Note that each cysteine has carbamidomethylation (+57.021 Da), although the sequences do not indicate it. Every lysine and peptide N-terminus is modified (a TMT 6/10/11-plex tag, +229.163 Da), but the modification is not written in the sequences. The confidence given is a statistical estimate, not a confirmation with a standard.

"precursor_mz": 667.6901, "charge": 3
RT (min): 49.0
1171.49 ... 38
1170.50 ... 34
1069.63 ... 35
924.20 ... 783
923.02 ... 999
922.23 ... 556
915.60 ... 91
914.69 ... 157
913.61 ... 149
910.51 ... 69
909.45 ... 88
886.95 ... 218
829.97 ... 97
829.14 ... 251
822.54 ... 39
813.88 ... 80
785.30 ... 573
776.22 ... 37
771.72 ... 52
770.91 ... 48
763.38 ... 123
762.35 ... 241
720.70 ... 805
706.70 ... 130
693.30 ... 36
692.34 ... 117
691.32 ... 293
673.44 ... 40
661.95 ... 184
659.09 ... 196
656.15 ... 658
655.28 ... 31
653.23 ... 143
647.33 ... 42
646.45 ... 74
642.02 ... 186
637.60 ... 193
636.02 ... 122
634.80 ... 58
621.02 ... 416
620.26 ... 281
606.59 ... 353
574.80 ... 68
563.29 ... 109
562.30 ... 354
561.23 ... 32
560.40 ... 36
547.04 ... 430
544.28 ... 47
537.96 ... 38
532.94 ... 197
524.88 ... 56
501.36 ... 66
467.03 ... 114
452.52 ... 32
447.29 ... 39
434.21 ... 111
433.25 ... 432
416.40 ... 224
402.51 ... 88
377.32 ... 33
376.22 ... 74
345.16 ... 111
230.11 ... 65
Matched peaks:
  345.16 b1
  376.22 y1
  416.40 b3(2+)
  433.25 y2
  434.21 y2 13C
  467.03 b4(2+)
  544.28 y3-H2O
  547.04 b5(2+)
  562.30 y3
  563.29 y3 13C
  620.26 b6(2+)
  656.15 b7(2+)
  661.95 prec-H2O(3+)
  673.44 y4-H2O
  691.32 y4
  692.34 y4 13C
  720.70 b8(2+)
  762.35 y5
  763.38 y5 13C
  785.30 b9(2+)
  813.88 b10(2+)
  829.14 y10(2+)
  909.45 y6
  1069.63 y7
  1170.50 y8
ID: DKETCFAEEGK
How sure: high
Modified residues: only the fixed ones
Chemical formula: C78[13C]12H144N17[15N]3O28S
Calculated mass: 2000.0493 Da
Share of listed intensity explained: 49%
Bond coverage: 9 of 10
Neutral mass: 2000.048 Da
Specificity: one end was not made by the enzyme

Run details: The sample was sourced from Homo sapiens. Sample conditions: material: bronchoalveolar lavage fluid supernatant; mixed groups: active TB pretreatment and end of treatment in one TMT set; extract: albumin and IgG depleted, C18 StageTip fractionated peptides; fraction: fraction 3. Peptides were generated by digestion with trypsin. Note that the data were acquired on Orbitrap Fusion Lumos with CID fragmentation. Fragment tolerance: 0.5 m/z.